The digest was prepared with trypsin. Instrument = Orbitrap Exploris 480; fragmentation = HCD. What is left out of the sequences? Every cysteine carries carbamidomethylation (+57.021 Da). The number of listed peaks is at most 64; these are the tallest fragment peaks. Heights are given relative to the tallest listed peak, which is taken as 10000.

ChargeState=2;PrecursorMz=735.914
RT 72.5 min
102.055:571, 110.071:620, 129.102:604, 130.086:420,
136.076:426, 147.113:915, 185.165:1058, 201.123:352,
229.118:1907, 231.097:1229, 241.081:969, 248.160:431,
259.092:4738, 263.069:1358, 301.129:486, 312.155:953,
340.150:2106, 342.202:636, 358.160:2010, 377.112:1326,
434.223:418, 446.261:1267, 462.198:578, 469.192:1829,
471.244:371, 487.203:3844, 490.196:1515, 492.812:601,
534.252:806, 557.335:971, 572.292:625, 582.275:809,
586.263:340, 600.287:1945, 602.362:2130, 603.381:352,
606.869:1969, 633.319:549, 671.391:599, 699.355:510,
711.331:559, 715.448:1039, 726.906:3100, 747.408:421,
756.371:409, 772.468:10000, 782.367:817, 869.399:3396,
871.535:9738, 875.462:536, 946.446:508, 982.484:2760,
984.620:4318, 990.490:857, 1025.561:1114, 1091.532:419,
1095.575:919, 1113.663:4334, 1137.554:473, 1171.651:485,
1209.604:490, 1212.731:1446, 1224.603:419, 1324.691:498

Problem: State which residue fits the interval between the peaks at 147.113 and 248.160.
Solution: Observed difference: 101.047. Matching residue: threonine (T). Residue mass: 101.048.

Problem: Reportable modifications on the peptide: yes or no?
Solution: No reportable modification.

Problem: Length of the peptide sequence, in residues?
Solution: Peptide length = 13 residues.

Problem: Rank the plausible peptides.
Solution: EEVEIVGIRPTTK 99%

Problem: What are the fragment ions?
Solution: a1 (102.055); y1-18 (129.102); y1-17 (130.086); y1 (147.113); int EV-28 (201.123); int EV (229.118); a2 (231.097); b2-18 (241.081); y2 (248.160); b2 (259.092); b3-18 (340.150); int VEI (342.202); b3 (358.160); y4 (446.261); b4-18 (469.192); int EVEI (471.244); b4 (487.203); y9(2+) (492.812); y10(2+) (557.335); a5 (572.292); b5-18 (582.275); b5 (600.287); y5 (602.362); y11(2+) (606.869); y12(2+) (671.391); b6 (699.355); y6 (715.448); parent-18(2+) (726.906); b7 (756.371); y7 (772.468); y8 (871.535); y9 (984.620); b9 (1025.561); y10 (1113.663); y11 (1212.731)

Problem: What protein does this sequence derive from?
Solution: Elongation factor Tu (tuf1, Q1MIE3, Rhizobium johnstonii), residues 238 to 250; number of other genes with the same peptide: 1.

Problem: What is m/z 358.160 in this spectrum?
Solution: m/z 358.160 is assigned as b3, that is, the first 3 residues (EEV), charge 1+.

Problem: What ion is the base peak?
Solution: m/z 772.468 is due to y7, that is, the last 7 residues (GIRPTTK), charge 1+.